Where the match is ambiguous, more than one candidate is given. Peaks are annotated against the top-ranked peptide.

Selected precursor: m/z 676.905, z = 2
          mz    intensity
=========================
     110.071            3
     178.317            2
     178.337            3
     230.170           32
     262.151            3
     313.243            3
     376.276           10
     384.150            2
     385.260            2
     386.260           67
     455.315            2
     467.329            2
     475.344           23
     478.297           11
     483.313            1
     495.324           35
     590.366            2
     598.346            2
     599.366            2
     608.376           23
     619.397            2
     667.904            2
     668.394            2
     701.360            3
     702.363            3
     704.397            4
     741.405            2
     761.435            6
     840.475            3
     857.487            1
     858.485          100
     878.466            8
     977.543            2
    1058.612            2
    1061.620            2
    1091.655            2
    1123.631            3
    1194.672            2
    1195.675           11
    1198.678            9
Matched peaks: 376.276 y1 +K[+229.1629], 475.344 y2 +V, 590.366 y3 +D, 761.435 y6 +GGG, 858.485 y7 +P, 608.376 y8^2+ +K[+229.1629], 495.324 b2 +HK[+229.1629], 878.466 b7, 977.543 b8 +V, 840.475 y7-H2O, 599.366 y8-H2O^2+, 478.297 b2-NH3, 467.329 a2, 667.904 p-H2O^2+, 668.394 p-NH3^2+, 384.150 internal-PGGGD, 455.315 internal-K[+229.1629]P, 110.071 Imm-H, 230.170 tag ion
Hits:
* HK[+229.1629]PGGGDVK[+229.1629] | secure
Theoretical neutral mass: 1351.7978 Da
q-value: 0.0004
Species: Homo sapiens
Precursor neutral mass: 1351.795 Da

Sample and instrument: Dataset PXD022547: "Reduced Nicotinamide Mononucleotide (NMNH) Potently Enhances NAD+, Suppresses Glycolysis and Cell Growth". Species sampled: Homo sapiens. Sample details: material: cultured cells. Proteins were proteolysed with trypsin. The fragmentation method was HCD, and the measurements were made on Orbitrap Fusion Lumos.